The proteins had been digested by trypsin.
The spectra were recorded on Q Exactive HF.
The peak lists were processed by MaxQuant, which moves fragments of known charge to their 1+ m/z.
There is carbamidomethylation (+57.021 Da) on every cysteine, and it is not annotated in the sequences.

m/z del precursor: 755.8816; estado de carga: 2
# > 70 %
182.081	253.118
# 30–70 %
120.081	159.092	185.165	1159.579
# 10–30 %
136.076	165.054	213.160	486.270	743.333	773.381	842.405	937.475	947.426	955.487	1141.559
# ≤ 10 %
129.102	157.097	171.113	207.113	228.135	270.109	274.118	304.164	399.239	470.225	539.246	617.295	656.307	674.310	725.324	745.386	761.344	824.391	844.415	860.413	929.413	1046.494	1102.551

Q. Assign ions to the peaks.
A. 182.081 = y(1), 253.118 = y(2), 213.160 = b(2), 399.239 = b(3), 486.270 = b(4), 842.405 = b(8), 955.487 = b(9), 1102.551 = b(10), 1159.579 = b(11), 824.391 = b(8)-H2O, 937.475 = b(9)-H2O, 1141.559 = b(11)-H2O, 185.165 = a(2), 129.102 = int GV-CO, 157.097 = int GV, 171.113 = int VA, 228.135 = int GVA, 270.109 = int PDG, 274.118 = int WS, 304.164 = int FGV, 470.225 = int PDGSL, 617.295 = int PDGSLF, 120.081 = immonium F, 136.076 = immonium Y, 159.092 = immonium W

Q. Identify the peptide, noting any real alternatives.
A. VIWSPDGSLFGVAY, 0.99

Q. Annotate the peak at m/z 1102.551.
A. m/z 1102.551 is b(10): the first 10 residues (VIWSPDGSLF), charge 1+.

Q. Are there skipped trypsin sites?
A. Zero.

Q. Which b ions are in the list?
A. b2, b3, b4, b8, b9, b10 and b11.